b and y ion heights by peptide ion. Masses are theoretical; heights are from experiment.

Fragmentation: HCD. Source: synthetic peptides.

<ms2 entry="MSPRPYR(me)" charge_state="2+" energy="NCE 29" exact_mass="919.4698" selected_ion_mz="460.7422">
<moz>789.437 732.350 472.234 449.251 395.222 351.706 219.080 189.135</moz>
<int>3 44 28 100 29 99 47 69</int>
<annotation>"y6" "b6" "b4" "y3" "y6^2+" "y5^2+" "b2" "y1"</annotation>
</ms2>

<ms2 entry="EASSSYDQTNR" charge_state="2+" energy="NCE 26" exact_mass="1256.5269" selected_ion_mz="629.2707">
<moz>1128.492 1057.454 970.422 883.390 796.358 633.295 564.749 529.231 518.268 485.715 462.183 442.199 398.683 390.210 375.151 289.162 288.119 201.087 175.119</moz>
<int>2 77 55 92 100 94 3 23 38 12 3 11 8 33 4 18 13 33 9</int>
<annotation>"y10" "y9" "y8" "y7" "y6" "y5" "y10^2+" "y9^2+" "y4" "y8^2+" "b5" "y7^2+" "y6^2+" "y3" "b4" "y2" "b3" "b2" "y1"</annotation>
</ms2>

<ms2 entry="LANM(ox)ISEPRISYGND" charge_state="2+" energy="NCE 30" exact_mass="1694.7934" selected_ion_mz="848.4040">
<moz>1511.679 1448.720 1397.637 1391.699 1250.601 1228.635 1141.603 1137.517 1050.485 1028.519 921.442 824.390 781.885 775.365 756.343 559.291 555.205 468.173 446.207 305.109 299.171 248.088 185.128</moz>
<int>3 4 4 3 36 5 2 100 19 2 85 3 2 2 4 7 3 3 43 7 30 6 10</int>
<annotation>"y13" "b13" "y12" "b12" "y11" "b11" "b10" "y10" "y9" "b9" "y8" "y7" "b14^2+" "b7" "y13^2+" "b5" "y5" "y4" "b4" "y3" "b3" "y2" "b2"</annotation>
</ms2>

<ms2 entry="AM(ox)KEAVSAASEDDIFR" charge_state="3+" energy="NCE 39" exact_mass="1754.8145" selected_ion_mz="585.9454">
<moz>1110.506 1023.474 952.437 881.400 804.392 794.368 733.355 705.331 665.325 646.323 550.298 547.254 476.217 435.271 402.700 367.181 347.175 322.187 274.131 219.080 175.119</moz>
<int>9 10 38 100 9 44 7 9 85 10 68 19 12 75 4 4 4 34 2 11 50</int>
<annotation>"y10" "y9" "y8" "y7" "b8" "y6" "b7" "y13^2+" "y5" "b6" "y4" "b5" "b4" "y3" "b8^2+" "b7^2+" "b3" "y2" "b5^2+" "b2" "y1"</annotation>
</ms2>

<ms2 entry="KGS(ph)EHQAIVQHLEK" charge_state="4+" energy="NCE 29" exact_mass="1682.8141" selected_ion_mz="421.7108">
<moz>1030.472 937.547 931.403 866.509 818.319 753.425 654.357 619.224 601.836 579.769 526.298 519.247 515.740 469.277 466.205 433.758 432.535 409.663 401.560 389.239 377.216 374.145 327.682 313.187 310.115 276.155 263.653 186.124 147.113</moz>
<int>7 7 12 14 16 84 60 22 10 10 100 6 7 23 33 13 9 67 10 63 33 37 7 7 33 40 42 4 69</int>
<annotation>"b9" "y8" "b8" "y7" "b7" "y6" "y5" "b5" "y10^2+" "b10^2+" "y4" "y13^3+" "b9^2+" "y8^2+" "b8^2+" "y7^2+" "b11^3+" "b7^2+" "y10^3+" "y3" "y6^2+" "b6^2+" "y5^2+" "y8^3+" "b5^2+" "y2" "y4^2+" "b2" "y1"</annotation>
</ms2>

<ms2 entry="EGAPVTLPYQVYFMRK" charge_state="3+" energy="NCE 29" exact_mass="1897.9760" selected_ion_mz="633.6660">
<moz>1445.761 1344.713 1231.629 1134.576 971.513 843.455 821.445 772.918 744.386 723.384 672.860 616.318 581.323 567.792 486.260 434.254 422.231 372.697 258.108 187.071 147.113</moz>
<int>3 2 38 5 11 20 32 16 28 51 22 100 11 4 2 3 1 5 9 19 4</int>
<annotation>"y11" "y10" "y9" "y8" "y7" "y6" "y13^2+" "y12^2+" "y5" "y11^2+" "y10^2+" "y9^2+" "y4" "y8^2+" "y7^2+" "y3" "y6^2+" "y5^2+" "b3" "b2" "y1"</annotation>
</ms2>

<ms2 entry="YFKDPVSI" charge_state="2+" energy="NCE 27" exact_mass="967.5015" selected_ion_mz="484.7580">
<moz>837.414 805.445 750.382 658.377 651.314 554.261 415.255 375.695 326.160 311.139 219.134 132.102</moz>
<int>21 16 39 29 12 32 10 8 5 10 100 46</int>
<annotation>"b7" "y7" "b6" "y6" "b5" "b4" "y4" "b6^2+" "b5^2+" "b2" "y2" "y1"</annotation>
</ms2>

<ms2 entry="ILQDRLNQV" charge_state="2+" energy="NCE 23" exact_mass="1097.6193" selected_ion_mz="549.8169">
<moz>985.543 981.548 872.458 853.489 744.400 739.446 629.373 626.362 493.275 491.277 473.272 470.261 436.733 427.248 360.188 355.234 246.145 227.175 118.086</moz>
<int>15 8 100 31 24 14 5 8 16 57 2 2 22 8 9 9 14 51 3</int>
<annotation>"y8" "b8" "y7" "b7" "y6" "b6" "y5" "b5" "y8^2+" "b8^2+" "y4" "b4" "y7^2+" "b7^2+" "y3" "b3" "y2" "b2" "y1"</annotation>
</ms2>

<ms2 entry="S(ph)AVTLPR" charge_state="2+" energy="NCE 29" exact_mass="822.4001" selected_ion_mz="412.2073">
<moz>656.409 585.372 486.303 385.256 338.111 293.190 272.172 239.043 175.119</moz>
<int>6 19 100 13 4 3 11 2 5</int>
<annotation>"y6" "y5" "y4" "y3" "b3" "y5^2+" "y2" "b2" "y1"</annotation>
</ms2>

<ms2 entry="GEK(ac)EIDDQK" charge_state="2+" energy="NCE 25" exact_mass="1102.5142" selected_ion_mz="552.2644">
<moz>957.416 917.457 829.357 747.352 714.330 618.309 599.304 523.754 505.225 486.219 459.232 390.198 357.177 300.155 275.171 187.071 147.113</moz>
<int>4 44 5 77 4 43 11 5 39 25 100 14 48 11 19 21 11</int>
<annotation>"b8" "y7" "b7" "y6" "b6" "y5" "b5" "y8^2+" "y4" "b4" "y7^2+" "y3" "b3" "b5^2+" "y2" "b2" "y1"</annotation>
</ms2>

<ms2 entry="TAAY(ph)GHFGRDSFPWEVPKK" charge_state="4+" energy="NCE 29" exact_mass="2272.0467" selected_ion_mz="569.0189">
<moz>1015.470 901.870 893.955 883.504 837.348 796.915 786.451 744.309 724.674 723.380 700.995 695.782 677.316 622.248 600.372 558.568 496.542 471.329 464.191 442.255 372.261 275.208 173.092 147.113</moz>
<int>2 6 5 16 7 8 10 5 40 9 100 13 13 5 20 2 2 15 3 25 28 2 23 9</int>
<annotation>"y16^2+" "b15^2+" "y15^2+" "y7" "b14^2+" "y13^2+" "y6" "b13^2+" "y18^3+" "y12^2+" "y17^3+" "b12^2+" "y16^3+" "b11^2+" "y5" "b14^3+" "b13^3+" "y4" "b12^3+" "y7^2+" "y3" "y2" "b2" "y1"</annotation>
</ms2>

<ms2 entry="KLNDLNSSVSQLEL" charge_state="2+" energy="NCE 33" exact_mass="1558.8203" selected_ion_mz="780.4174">
<moz>1299.690 1186.606 1058.548 971.516 872.447 785.415 698.383 650.349 593.807 589.319 584.340 529.777 502.287 486.261 471.256 436.727 393.211 374.229 356.229 261.145 242.186 132.102</moz>
<int>15 88 35 100 88 31 35 27 15 4 46 38 8 12 35 8 8 27 23 31 12 35</int>
<annotation>"b12" "b11" "b10" "b9" "b8" "b7" "b6" "b12^2+" "b11^2+" "y5" "b5" "b10^2+" "y4" "b9^2+" "b4" "b8^2+" "b7^2+" "y3" "b3" "y2" "b2" "y1"</annotation>
</ms2>

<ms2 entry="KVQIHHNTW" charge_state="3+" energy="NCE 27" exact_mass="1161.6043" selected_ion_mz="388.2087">
<moz>807.390 743.431 694.306 606.372 557.247 517.762 479.764 469.313 468.228 429.241 372.219 356.229 306.145 303.690 228.171 205.097</moz>
<int>3 9 3 41 3 8 48 8 3 80 27 9 23 2 7 100</int>
<annotation>"y6" "b6" "y5" "b5" "y4" "y8^2+" "b8^2+" "b4" "y7^2+" "b7^2+" "b6^2+" "b3" "y2" "b5^2+" "b2" "y1"</annotation>
</ms2>